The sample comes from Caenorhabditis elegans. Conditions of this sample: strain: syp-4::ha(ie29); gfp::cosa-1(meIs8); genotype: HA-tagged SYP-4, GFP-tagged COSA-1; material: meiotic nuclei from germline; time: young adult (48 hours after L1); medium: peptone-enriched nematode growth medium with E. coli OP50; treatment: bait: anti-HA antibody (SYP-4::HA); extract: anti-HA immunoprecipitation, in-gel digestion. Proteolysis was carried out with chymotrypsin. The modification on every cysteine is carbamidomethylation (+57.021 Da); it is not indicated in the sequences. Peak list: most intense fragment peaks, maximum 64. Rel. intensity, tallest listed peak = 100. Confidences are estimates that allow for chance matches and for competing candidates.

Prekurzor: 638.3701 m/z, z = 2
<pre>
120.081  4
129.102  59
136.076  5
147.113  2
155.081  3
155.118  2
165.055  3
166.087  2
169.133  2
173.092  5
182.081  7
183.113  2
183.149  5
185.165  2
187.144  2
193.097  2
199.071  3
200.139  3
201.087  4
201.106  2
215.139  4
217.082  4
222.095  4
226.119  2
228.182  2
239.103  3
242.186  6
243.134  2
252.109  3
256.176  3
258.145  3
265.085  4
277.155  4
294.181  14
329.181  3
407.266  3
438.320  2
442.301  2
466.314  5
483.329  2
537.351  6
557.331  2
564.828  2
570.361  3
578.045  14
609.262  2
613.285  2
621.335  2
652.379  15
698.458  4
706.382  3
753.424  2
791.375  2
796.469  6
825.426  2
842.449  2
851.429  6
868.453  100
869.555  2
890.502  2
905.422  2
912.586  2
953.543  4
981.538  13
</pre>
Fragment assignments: {"y2": 265.085, "b7": 698.458, "b2": 200.139, "y6": 706.382, "b6": 570.361, "b2-NH3": 183.113, "y8": 890.502, "b9": 912.586}
Likeliest peptide: KASVAIKTLVDM
Match confidence: fairly high, 90%
Mods: none
Chemical formula: C56H102N14O17S
Mass error: -0.9 ppm
Matched intensity: 6%
Protein match: Vitellogenin-6 (vit-6, P18948)